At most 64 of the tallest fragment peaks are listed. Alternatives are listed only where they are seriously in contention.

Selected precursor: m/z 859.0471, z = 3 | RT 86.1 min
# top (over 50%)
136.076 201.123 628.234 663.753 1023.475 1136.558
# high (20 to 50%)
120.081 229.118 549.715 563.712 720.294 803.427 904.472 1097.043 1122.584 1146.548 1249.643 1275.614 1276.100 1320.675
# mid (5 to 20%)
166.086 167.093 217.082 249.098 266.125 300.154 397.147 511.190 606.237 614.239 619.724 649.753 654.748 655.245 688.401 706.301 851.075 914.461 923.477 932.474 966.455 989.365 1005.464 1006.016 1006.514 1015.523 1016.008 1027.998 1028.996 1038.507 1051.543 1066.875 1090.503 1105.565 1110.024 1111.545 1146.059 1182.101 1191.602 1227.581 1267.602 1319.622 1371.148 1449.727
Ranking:
1. DSGHNSEFDHEAILGSVREAEEF [90%]
Precursor error: -2.5 ppm | Matched intensity: 44% | Bonds covered: 10 of 22 | From protein: Reticulocalbin-3 (LOC113501104, A0A7E5WB83) | Position in protein: 53-75 | Precursor neutral mass: 2574.119 Da | Stretches of unproven order: D1-H4, S6-D9, S16-E22
Fragment ions: 120.081 [F immonium], 166.086 [y_1], 217.082 [int SE], 397.147 [b_4], 511.190 [b_5], 563.712 [b_10²⁺], 606.237 [y_5-H2O], 619.724 [b_11-NH3²⁺], 628.234 [b_11²⁺], 654.748 [b_12-H2O²⁺], 655.245 [b_12-NH3²⁺], 663.753 [b_12²⁺], 720.294 [b_13²⁺], 966.455 [y_8], 989.365 [b_9], 1005.464 [y_9-H2O], 1023.475 [y_9], 1136.558 [y_10], 1249.643 [y_11], 1320.675 [y_12], 1449.727 [y_13]

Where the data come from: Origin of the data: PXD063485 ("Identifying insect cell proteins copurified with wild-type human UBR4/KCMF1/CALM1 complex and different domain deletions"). Organism of origin: Trichoplusia ni. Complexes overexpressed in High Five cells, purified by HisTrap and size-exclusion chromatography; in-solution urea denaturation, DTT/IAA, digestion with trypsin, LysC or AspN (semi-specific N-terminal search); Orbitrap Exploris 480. The peptides come from proteins digested with Asp-N. Setup: Orbitrap Exploris 480, HCD.